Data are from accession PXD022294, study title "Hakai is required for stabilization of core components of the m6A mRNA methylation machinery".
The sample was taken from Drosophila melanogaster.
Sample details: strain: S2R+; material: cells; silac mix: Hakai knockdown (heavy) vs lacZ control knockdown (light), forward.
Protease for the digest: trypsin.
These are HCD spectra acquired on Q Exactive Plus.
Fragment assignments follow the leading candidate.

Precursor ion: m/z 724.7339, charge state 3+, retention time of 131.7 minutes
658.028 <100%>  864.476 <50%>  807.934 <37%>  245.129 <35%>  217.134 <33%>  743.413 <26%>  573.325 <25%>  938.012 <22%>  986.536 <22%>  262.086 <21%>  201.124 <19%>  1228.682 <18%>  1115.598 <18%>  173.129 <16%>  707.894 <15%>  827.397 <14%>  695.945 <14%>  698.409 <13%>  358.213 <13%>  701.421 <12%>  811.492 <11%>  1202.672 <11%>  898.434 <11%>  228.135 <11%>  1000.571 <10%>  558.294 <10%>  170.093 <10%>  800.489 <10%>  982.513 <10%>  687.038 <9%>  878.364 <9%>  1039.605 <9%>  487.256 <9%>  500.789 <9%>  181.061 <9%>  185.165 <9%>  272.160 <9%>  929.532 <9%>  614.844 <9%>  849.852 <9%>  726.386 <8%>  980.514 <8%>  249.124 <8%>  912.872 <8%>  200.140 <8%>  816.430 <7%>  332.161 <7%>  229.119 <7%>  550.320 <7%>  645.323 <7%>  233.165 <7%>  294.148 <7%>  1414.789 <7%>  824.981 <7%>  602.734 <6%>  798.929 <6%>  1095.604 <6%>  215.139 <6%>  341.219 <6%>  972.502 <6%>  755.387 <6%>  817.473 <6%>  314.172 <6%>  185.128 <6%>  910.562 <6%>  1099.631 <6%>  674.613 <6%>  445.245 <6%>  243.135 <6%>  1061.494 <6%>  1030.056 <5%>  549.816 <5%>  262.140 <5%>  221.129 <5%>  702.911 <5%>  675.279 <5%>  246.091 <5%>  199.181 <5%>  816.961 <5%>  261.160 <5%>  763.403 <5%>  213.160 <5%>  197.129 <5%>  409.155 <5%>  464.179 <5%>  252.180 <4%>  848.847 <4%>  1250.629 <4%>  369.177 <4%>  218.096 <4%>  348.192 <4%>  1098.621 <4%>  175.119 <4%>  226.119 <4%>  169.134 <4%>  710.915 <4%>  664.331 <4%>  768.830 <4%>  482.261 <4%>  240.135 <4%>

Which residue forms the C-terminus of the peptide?
Lysine, symbol K.

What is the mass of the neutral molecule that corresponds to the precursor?
The calculation (m/z − 1.00728) × 3 returns 2171.180 Da.

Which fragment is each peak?
262.14: y2, 573.33: y5, 701.42: y6, 800.49: y7, 929.53: y8, 1000.57: y9, 500.79: y9(2+), 1115.60: y10, 1228.68: y11, 614.84: y11(2+), 1414.79: y13, 707.89: y13(2+), 743.41: y14(2+), 807.93: y15(2+), 864.48: y16(2+), 938.01: y17(2+), 986.54: y18(2+), 658.03: y18(3+), 1030.06: y19(2+), 687.04: y19(3+), 201.12: b2, 445.25: b4, 798.93: y15-H2O(2+), 173.13: a2, 314.17: LEA internal, 332.16: SPF internal, 358.21: PFL internal, 487.26: PFLE internal, 558.29: PFLEA internal, 645.32: PFLEAS internal

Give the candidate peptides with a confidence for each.
* ISPFLEASVIDAQ(deam)VKPTLDK (99%)